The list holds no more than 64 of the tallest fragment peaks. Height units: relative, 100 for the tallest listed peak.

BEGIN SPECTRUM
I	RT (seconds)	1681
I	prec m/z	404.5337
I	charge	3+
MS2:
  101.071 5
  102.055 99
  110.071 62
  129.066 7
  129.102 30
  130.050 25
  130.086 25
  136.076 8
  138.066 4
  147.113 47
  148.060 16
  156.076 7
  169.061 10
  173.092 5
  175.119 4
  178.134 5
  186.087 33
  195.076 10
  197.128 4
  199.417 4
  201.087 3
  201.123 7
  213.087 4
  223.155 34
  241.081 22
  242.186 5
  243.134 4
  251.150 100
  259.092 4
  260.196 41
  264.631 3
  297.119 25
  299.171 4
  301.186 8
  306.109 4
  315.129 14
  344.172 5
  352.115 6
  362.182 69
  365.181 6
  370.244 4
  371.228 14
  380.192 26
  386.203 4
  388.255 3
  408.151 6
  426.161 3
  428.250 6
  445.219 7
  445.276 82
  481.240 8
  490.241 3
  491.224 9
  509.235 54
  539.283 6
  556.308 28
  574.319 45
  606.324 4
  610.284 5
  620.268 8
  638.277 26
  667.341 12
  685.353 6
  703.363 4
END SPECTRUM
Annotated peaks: none
Best match: no reliable match
Precursor neutral mass: 1210.579 Da

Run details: The sample analysed here came from Homo sapiens. Peptides were generated by digestion with trypsin. The fragments were produced by HCD.